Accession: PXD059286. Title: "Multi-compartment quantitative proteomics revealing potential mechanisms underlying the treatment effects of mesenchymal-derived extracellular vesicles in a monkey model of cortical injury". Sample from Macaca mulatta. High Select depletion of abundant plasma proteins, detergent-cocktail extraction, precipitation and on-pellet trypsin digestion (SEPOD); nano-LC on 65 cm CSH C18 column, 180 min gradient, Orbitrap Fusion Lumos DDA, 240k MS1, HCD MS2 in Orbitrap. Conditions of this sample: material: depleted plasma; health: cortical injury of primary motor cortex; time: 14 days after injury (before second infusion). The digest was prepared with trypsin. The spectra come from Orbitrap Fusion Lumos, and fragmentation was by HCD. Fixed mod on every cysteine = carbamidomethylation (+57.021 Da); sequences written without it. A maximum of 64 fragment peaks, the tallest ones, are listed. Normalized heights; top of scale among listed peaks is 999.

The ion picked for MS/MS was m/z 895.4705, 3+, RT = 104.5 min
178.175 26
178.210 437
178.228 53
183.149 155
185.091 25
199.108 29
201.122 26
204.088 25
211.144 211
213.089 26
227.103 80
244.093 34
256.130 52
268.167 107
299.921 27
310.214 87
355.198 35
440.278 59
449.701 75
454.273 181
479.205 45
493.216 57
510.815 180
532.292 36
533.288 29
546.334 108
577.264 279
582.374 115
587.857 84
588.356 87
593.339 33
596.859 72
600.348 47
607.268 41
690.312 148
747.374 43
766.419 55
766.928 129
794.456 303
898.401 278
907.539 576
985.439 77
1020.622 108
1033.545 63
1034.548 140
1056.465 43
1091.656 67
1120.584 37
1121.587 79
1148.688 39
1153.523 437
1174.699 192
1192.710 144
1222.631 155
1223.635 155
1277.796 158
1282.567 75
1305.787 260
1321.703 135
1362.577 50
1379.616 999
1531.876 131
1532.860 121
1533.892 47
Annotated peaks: 479.205 y4; 607.268 y5; 898.401 y8; 449.701 y8(2+); 985.439 y9; 493.216 y9(2+); 1056.465 y10; 1153.523 y11; 577.264 y11(2+); 1282.567 y12; 1379.616 y13; 690.312 y13(2+); 582.374 b5; 794.456 b7; 907.539 b8; 454.273 b8(2+); 1020.622 b9; 510.815 b9(2+); 1091.656 b10; 546.334 b10(2+); 1192.710 b11; 596.859 b11(2+); 1305.787 b12; 1531.876 b14; 1362.577 y13-NH3; 1174.699 b11-H2O; 587.857 b11-H2O(2+); 1277.796 a12; 183.149 internal-LP-CO; 185.091 internal-SP; 199.108 internal-PE-CO; 211.144 internal-LP; 213.089 internal-PD; 227.103 internal-PE; 256.130 internal-PAS; 588.356 b11-H2O(2+) iso1
Interpretation: RIQLAPDILATLPEPASPGHQSCGR [0.99]
Chemical formula: C115H190N36O36S | Explained intensity: 72% | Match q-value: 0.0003 | Precursor neutral mass: 2683.390 Da | Stretches of unproven order: R1-A5, P6-D7, P18-H20, S22-R25